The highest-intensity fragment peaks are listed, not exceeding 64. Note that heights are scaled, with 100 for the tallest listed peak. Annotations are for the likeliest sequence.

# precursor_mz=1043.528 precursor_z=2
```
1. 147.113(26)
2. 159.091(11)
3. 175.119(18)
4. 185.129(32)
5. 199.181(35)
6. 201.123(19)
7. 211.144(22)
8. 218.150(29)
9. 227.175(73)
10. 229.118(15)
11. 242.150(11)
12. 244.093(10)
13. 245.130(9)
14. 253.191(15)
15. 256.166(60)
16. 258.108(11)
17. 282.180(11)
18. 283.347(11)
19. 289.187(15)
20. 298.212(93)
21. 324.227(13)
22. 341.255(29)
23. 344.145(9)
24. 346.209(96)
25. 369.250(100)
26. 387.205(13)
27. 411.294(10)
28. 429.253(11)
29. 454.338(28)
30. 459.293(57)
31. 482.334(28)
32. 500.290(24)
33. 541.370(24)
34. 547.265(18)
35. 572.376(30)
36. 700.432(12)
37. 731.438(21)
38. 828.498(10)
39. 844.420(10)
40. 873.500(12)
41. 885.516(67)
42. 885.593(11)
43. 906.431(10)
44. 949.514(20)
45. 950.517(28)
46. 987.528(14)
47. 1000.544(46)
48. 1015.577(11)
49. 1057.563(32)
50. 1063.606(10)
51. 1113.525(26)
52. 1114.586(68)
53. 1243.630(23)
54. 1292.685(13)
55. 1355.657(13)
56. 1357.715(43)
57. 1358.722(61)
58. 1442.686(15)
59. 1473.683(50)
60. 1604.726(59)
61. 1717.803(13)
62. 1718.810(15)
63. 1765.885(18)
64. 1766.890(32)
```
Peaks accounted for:
- y1, 147.113
- y2, 218.150
- y3, 289.187
- y4, 346.209
- y5, 459.293
- y6, 572.376
- y7, 700.432
- y8, 828.498
- y9, 885.516
- y10, 1000.544
- y11, 1057.563
- y12, 1114.586
- y13, 1243.630
- y15, 1473.683
- y16, 1604.726
- y17, 1717.803
- b2, 227.175
- b3, 298.212
- b4, 369.250
- b5, 482.334
- y2-NH3, 201.123
- a2, 199.181
- a4, 341.255
- a5, 454.338
- internal LA, 185.129
- internal QL, 242.150
- internal EGG, 244.093
- internal LM, 245.130
- internal LAA, 256.166
- internal AALM, 387.205
- y17 isotope, 1718.810
Proposed peptides:
  LLAALMDDEGGN[Deamidated]GQQLLGAAK - 99%
PTMs: deamidation on N12
Theoretical neutral mass: 2085.0412 Da
Matched intensity: 67%
Backbone bonds with an ion: 18 of 20
Measured neutral mass: 2085.041 Da
Order not shown by the fragments: none

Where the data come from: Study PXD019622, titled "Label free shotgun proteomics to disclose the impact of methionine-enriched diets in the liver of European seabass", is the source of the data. The sample is from Dicentrarchus labrax. Recorded for this sample: material: liver; time: 85 days of feeding. Digestion enzyme: trypsin. Recorded on Q Exactive.